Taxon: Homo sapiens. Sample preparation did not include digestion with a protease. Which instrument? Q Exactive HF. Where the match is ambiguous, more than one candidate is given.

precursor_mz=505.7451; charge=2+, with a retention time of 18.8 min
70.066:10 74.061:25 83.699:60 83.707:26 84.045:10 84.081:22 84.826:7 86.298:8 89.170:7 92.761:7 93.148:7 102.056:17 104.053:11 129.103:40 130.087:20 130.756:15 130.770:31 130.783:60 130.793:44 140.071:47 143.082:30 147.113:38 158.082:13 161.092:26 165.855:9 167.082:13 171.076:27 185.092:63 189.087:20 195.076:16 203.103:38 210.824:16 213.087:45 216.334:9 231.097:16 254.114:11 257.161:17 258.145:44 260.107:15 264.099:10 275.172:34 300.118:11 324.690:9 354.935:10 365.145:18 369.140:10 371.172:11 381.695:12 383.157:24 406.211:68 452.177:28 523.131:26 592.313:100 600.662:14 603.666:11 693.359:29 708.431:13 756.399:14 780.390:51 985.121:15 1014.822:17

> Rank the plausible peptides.
ETSTSVMQK
Est. probability: 99%
Alternative assignments: n/a

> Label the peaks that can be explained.
y5 592.313, y3 406.211, y7 780.390, b2-H2O 213.087, y2-NH3 258.145, y1-H2O 129.103, y1 147.113, a2 203.103, y2 275.172, y6 693.359, immonium T 74.061, immonium K-NH3 84.081, y1-NH3 130.087, a1 102.056, y2-H2O 257.161, b2 231.097, y7-H2O^2 381.695, immonium M 104.053, b3-H2O 300.118, immonium E-H2O 84.045

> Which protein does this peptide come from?
Nonsense-mediated mRNA decay factor SMG9 (SMG9, Q9H0W8), residues 55 to 63.